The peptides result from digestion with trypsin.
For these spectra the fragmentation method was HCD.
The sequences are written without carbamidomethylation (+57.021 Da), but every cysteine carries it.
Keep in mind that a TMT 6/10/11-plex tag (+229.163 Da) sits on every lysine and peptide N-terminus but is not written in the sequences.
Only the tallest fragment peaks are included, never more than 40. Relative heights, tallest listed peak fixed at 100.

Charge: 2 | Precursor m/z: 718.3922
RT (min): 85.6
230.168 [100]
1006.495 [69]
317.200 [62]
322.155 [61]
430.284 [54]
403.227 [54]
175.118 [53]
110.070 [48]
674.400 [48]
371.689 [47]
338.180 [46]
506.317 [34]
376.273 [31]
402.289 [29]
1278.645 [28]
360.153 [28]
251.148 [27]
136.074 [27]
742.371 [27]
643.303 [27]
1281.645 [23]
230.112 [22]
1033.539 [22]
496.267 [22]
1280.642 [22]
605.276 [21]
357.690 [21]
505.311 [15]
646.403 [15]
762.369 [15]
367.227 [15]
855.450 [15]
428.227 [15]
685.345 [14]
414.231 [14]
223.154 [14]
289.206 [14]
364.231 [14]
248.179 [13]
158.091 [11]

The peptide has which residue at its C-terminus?
Arginine (R).

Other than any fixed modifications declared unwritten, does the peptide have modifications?
No, nothing to report.

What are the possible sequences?
1) SLPFPFDVER	99%

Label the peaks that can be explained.
175.118 [y1], 403.227 [y3], 762.369 [y6], 1006.495 [y8], 317.200 [b1], 430.284 [b2], 674.400 [b4], 1033.539 [b7], 158.091 [y1-17], 289.206 [a1], 402.289 [a2], 360.153 [int. PFD], 230.168 [intact tag]

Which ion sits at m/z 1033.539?
The ion observed at m/z 1033.539 is b7. It represents the first 7 residues (SLPFPFD), charge 1+.